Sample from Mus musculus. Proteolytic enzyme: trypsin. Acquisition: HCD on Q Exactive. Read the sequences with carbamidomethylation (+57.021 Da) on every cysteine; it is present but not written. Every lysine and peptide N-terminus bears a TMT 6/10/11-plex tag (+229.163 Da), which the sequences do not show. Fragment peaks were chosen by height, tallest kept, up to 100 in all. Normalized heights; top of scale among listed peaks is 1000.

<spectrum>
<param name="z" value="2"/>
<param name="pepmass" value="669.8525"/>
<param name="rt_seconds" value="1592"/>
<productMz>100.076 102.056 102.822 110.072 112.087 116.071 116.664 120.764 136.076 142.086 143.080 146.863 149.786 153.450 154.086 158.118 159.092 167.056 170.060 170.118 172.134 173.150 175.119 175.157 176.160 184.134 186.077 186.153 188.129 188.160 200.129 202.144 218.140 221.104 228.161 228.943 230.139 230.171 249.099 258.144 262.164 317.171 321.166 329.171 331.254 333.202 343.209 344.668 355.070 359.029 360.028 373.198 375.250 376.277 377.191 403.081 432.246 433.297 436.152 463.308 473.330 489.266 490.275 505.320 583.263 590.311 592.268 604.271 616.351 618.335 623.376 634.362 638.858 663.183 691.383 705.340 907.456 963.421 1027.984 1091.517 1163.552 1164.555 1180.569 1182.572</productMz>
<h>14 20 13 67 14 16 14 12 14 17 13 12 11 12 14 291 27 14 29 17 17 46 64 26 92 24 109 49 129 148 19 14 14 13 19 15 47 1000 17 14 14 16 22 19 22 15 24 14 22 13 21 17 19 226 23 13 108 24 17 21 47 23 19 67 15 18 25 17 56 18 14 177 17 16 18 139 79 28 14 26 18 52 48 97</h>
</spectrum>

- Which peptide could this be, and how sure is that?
  W[Oxidation]GTDEEK (90%)

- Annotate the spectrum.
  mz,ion
376.28,y1
505.32,y2
634.36,y3
907.46,y6
432.25,b1
489.27,b2
590.31,b3
705.34,b4
963.42,b6
616.35,y3-H2O
102.06,Imm-E
159.09,Imm-W
230.17,tag ion